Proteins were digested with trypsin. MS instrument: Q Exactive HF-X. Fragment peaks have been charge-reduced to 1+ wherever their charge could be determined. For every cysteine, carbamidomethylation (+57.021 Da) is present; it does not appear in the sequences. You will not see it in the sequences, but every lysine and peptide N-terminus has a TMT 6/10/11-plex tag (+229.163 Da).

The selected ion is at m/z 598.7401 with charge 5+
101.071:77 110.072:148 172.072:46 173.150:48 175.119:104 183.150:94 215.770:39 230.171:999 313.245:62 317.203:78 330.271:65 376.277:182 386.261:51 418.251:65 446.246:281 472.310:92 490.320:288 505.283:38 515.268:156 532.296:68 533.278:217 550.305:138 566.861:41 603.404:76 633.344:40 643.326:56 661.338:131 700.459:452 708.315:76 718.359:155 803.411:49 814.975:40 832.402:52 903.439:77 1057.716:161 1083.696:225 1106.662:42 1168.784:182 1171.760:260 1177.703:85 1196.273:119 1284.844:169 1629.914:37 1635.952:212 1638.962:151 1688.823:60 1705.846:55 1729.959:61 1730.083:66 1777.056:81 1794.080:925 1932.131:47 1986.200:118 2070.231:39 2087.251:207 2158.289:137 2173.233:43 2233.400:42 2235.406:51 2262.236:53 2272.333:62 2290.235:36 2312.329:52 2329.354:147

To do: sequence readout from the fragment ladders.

For precursor m/z 598.7401 and charge 5+: neutral mass 2988.664 Da.

y series, read from the C-terminus, beginning at water plus a proton (19.018):
y1 376.277: +357.259 = K(+229.16)
y2 490.320: +114.043 = N
y3 603.404: +113.084 = L/I
y4 700.459: +97.055 = P
y5 1057.716: +357.257 = K(+229.16)
y6 1171.760: +114.044 = N
y7 1284.844: +113.084 = L/I
y(n) 1986.200: +701.356 = a stretch that the mass alone does not identify
y(n) 2087.251: +101.051 = T
y(n) 2158.289: +71.038 = A
y(n) 2272.333: +114.044 = N
y(n) 2329.354: +57.021 = G
What remains between the final y ion and the whole peptide (MH+)? 660.32 = a stretch that the mass alone does not identify

b series (read from the N-terminus; start 1.007, a proton):
b1 317.203: +316.196 = S with the terminal +229.16
b2 446.246: +129.043 = E
b3 533.278: +87.032 = S
b4 661.338: +128.060 = Q
b5 718.359: +57.021 = G
b6 832.402: +114.043 = N
b7 903.439: +71.037 = A
b(n) 1705.846: +802.407 = a stretch that the mass alone does not identify
b(n) 2290.235: +584.389 = a stretch that the mass alone does not identify

What the steps support is SESQGNAT{701.356}LNKPLNK; they leave the rest open. I and L are not distinguished.

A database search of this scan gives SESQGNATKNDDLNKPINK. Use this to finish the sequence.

Gap 701.356 -> K[+229.1629]NDD (701.355)
Calculated mass 2988.665 Da; observed 2988.664 Da.

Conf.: very high, 99%
Peak annotations:
* 101.071 = imm. Q
* 172.072 = int(GN)
* 230.171 = cleaved tag
* 317.203 = b1
* 376.277 = y1
* 418.251 = a2
* 446.246 = b2
* 472.310 = y2-H2O
* 490.320 = y2
* 505.283 = a3
* 515.268 = b3-H2O
* 533.278 = b3
* 603.404 = y3
* 633.344 = a4
* 643.326 = b4-H2O
* 661.338 = b4
* 700.459 = y4
* 718.359 = b5
* 814.975 = y10^2
* 832.402 = b6
* 903.439 = b7
* 1057.716 = y5
* 1171.760 = y6
* 1284.844 = y7
* 1688.823 = b12-NH3
* 1705.846 = b12
* 1986.200 = y11
* 2070.231 = y12-NH3
* 2087.251 = y12
* 2158.289 = y13
* 2262.236 = a15
* 2272.333 = y14
* 2290.235 = b15
* 2312.329 = y15-NH3
* 2329.354 = y15